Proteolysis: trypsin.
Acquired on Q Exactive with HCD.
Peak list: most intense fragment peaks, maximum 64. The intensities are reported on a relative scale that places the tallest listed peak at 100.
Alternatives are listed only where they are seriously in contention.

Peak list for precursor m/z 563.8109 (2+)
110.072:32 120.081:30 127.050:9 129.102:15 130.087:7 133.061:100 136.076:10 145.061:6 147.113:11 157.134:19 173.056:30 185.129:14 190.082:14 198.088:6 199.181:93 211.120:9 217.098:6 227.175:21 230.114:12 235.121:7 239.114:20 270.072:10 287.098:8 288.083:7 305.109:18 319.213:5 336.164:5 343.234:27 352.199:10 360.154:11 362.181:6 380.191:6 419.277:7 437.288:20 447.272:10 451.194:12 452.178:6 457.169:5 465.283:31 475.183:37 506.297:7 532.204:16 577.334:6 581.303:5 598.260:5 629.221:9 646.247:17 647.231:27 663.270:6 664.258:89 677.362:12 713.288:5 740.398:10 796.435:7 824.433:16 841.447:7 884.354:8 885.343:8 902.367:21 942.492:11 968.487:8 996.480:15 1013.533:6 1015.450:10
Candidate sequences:
  IATTYAYPVK - probable
Mods: none
Elemental formula: C54H83N11O15
Calculated monoisotopic mass: 1125.6070 Da
Error: +0.2 ppm
Share of listed intensity explained: 14%
Specificity: one end was not made by the enzyme
Order not shown by the fragments: P8-V9
Fragment matches:
110.072 32 unassigned
120.081 30 unassigned
127.050 9 unassigned
129.102 15 y1-18
130.087 7 y1-17
133.061 100 unassigned
136.076 10 immonium Y
145.061 6 unassigned
147.113 11 y1
157.134 19 a2
173.056 30 unassigned
185.129 14 b2
190.082 14 unassigned
198.088 6 unassigned
199.181 93 unassigned
211.120 9 unassigned
217.098 6 unassigned
227.175 21 unassigned
230.114 12 unassigned
235.121 7 unassigned
239.114 20 unassigned
270.072 10 unassigned
287.098 8 unassigned
288.083 7 unassigned
305.109 18 unassigned
319.213 5 unassigned
336.164 5 unassigned
343.234 27 y3
352.199 10 unassigned
360.154 11 unassigned
362.181 6 unassigned
380.191 6 unassigned
419.277 7 unassigned
437.288 20 unassigned
447.272 10 unassigned
451.194 12 unassigned
452.178 6 unassigned
457.169 5 unassigned
465.283 31 unassigned
475.183 37 unassigned
506.297 7 y4
532.204 16 unassigned
577.334 6 y5
581.303 5 unassigned
598.260 5 unassigned
629.221 9 unassigned
646.247 17 unassigned
647.231 27 unassigned
663.270 6 unassigned
664.258 89 unassigned
677.362 12 unassigned
713.288 5 unassigned
740.398 10 y6
796.435 7 unassigned
824.433 16 unassigned
841.447 7 y7
884.354 8 unassigned
885.343 8 unassigned
902.367 21 unassigned
942.492 11 y8
968.487 8 unassigned
996.480 15 unassigned
1013.533 6 y9
1015.450 10 unassigned